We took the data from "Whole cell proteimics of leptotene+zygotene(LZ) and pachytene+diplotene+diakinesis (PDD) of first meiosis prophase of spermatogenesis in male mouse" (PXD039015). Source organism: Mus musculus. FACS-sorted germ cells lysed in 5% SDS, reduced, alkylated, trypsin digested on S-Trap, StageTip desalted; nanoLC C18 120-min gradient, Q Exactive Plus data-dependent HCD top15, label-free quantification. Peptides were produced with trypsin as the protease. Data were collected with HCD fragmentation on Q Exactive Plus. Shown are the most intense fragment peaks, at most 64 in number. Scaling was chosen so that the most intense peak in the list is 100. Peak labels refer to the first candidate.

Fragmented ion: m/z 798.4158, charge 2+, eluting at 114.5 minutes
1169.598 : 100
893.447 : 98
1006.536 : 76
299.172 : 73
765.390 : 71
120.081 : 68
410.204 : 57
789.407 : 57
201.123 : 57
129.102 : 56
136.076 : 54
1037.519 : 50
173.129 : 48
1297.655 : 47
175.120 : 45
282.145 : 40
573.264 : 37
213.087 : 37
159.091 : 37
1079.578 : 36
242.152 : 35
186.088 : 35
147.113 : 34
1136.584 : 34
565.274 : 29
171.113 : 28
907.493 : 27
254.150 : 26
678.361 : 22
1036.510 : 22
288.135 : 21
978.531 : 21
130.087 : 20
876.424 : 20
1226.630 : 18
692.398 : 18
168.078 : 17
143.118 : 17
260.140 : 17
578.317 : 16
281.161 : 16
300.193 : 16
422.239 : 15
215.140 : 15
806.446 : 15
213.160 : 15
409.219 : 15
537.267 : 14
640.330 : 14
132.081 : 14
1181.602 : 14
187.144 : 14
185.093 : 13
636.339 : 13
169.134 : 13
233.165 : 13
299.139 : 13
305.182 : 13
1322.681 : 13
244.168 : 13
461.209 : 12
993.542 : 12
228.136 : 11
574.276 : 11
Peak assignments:
- y1 +R, 175.12
- y4 +NFE, 565.27
- y5 +L, 678.36
- y6 +S, 765.39
- y7 +Q, 893.45
- y8 +L, 1006.54
- y9 +Y, 1169.60
- y10 +Q, 1297.66
- b2 +QG, 186.09
- b3 +L, 299.17
- y7-17, 876.42
- y10-18^2, 640.33
- b2-18, 168.08
- b3-18, 281.16
- b3-17, 282.15
- b4-18, 409.22
- b4-17, 410.20
- b5-17, 573.26
- precursor-18^2, 789.41
- int(GL-28), 143.12
- int(GL), 171.11
- int(SL-28), 173.13
- int(SL), 201.12
- int(LN), 228.14
- int(LQ), 242.15
- imm F, 120.08
- imm Y, 136.08
Putative IDs:
* QGLQYLQSLNFER	99%
Modifications: none | Formula: C71H110N20O22 | Theoretical neutral mass: 1594.8104 Da | Mass error: +4.2 ppm | Explained intensity: 61% | Bond coverage: 9 of 12 | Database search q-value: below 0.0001
Probably mixed in: SAPDFTATAVVDGAFK, 2+, precursor 798.90. Ions: y1 147.11, y4 422.24, y5 537.27, y6 636.34, y8 806.45, y9 907.49, y10 978.53, y11 1079.58